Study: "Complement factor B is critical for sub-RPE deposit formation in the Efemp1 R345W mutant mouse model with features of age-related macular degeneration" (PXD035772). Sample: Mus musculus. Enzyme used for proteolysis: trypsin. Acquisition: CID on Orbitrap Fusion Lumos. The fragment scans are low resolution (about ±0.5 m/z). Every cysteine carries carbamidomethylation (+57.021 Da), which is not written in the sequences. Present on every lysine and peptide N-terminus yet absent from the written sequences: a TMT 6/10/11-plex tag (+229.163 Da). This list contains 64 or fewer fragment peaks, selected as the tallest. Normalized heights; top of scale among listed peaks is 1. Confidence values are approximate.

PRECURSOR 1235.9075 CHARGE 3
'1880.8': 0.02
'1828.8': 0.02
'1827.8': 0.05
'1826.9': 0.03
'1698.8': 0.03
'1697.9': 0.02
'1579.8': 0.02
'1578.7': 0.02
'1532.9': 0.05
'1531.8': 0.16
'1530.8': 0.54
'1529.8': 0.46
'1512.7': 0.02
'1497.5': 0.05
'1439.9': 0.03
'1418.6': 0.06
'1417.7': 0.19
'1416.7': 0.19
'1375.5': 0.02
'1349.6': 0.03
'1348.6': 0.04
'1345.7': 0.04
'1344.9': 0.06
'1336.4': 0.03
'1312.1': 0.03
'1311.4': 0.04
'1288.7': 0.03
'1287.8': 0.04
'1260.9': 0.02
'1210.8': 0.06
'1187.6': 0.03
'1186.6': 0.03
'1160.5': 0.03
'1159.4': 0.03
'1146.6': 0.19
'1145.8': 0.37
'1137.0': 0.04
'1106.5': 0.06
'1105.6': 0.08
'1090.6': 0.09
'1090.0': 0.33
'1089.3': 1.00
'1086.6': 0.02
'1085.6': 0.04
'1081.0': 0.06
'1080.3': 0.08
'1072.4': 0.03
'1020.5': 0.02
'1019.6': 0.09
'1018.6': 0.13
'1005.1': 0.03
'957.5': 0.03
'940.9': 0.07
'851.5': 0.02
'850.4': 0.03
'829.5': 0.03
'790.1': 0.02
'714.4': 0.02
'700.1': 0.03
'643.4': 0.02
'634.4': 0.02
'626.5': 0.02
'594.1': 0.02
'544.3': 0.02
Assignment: QADVADQQTTELPAENGETEN(deam)QSPASEEEK via the M+1 peak
ID confidence: 65%
Not ruled out: QADVADQQTTELPAENGETENQ(deam)SPASEEEK via the M+1 peak 15%; QADVADQQTTELPAEN(deam)GETENQSPASEEEK via the M+1 peak 5%
Taxon: Mus musculus; Observed mass: 3704.701 Da (M+1 peak)
Ion assignments under the best match: 544.3 -> b3, 634.4 -> y3, 643.4 -> b4, 714.4 -> b5, 790.1 -> y12++, 829.5 -> b6, 850.4 -> y5, 851.5 -> y5 isotope, 957.5 -> b7, 1018.6 -> y7, 1019.6 -> y7 isotope, 1085.6 -> b8, 1086.6 -> b8 isotope, 1105.6 -> y8, 1106.5 -> y8 isotope, 1186.6 -> b9, 1287.8 -> b10, 1288.7 -> b10 isotope, 1348.6 -> y10, 1349.6 -> y10 isotope, 1416.7 -> b11, 1417.7 -> b11 isotope, 1512.7 -> b12-NH3, 1529.8 -> b12, 1530.8 -> b12 isotope, 1578.7 -> y12, 1579.8 -> y12 isotope, 1697.9 -> b14, 1826.9 -> b15